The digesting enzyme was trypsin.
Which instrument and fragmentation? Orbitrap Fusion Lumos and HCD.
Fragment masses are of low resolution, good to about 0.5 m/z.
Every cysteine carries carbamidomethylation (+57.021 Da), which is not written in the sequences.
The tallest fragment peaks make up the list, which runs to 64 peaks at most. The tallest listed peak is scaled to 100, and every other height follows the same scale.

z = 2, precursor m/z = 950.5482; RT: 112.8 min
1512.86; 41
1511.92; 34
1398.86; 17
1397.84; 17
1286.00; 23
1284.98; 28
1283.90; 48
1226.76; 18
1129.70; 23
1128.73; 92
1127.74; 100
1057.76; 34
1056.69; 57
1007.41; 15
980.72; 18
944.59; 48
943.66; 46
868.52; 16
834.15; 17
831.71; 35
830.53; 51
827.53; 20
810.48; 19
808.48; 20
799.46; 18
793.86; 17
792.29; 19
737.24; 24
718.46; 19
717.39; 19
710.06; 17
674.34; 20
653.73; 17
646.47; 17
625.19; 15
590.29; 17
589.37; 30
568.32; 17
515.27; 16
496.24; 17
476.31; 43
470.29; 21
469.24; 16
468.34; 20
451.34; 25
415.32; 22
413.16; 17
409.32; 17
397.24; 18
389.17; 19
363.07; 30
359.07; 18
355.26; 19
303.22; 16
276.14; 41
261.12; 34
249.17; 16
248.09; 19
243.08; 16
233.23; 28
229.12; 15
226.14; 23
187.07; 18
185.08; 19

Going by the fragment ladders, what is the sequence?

Precursor m/z 950.5482 at 2+ works out to 1899.082 Da neutral mass.

Reading from the C-terminal end, the y series starts at water plus a proton (19.018):
y2 248.09: +229.07 = a gap that may be D + N, or K/Q + T (this step gives no order)
y3 363.07: +114.98 = D
y4 476.31: +113.24 = L/I
y5 589.37: +113.06 = L/I
y6 717.39: +128.02 = K/Q
y7 830.53: +113.14 = L/I
y8 943.66: +113.13 = L/I
y9 1056.69: +113.03 = L/I
y10 1127.74: +71.05 = A
y11 1226.76: +99.02 = V
y12 1283.90: +57.14 = G
y13 1397.84: +113.94 = N
y14 1511.92: +114.08 = N
From the last y ion to the intact peptide (MH+): 388.17 = an open gap

The b ions, taken from the N-terminus, build up from a proton (1.007):
b2 261.12: +260.11 = a gap that may be E + M, or F + L/I, or L/I + M(+15.99), or P + Y (this step gives no order)
b3 389.17: +128.05 = K/Q
b? 674.34: +285.17 = a gap that may be E + R, or V + W (this step gives no order)

That gives [260.11 Da](K/Q)NNGVALLL(K/Q)LLD[229.07 Da]; these steps do not settle the rest. Any L could be I.

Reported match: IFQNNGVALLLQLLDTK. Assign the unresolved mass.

260.11 = IF (calculated 260.152)
229.07 = TK (calculated 229.143)
Whole peptide: calculated 1899.083 Da, measured 1899.082.

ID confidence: firm
What each peak is:
ion	m/z
a2	233.23
y2	248.09
b2	261.12
y3	363.07
b3	389.17
y4	476.31
y5	589.37
b6	674.34
y6	717.39
b8-NH3	827.53
y7	830.53
y7 13C	831.71
y8	943.66
y9	1056.69
y9 13C	1057.76
y10	1127.74
y11	1226.76
y12	1283.90
y12 13C	1284.98
y13	1397.84
y13 13C	1398.86
y14	1511.92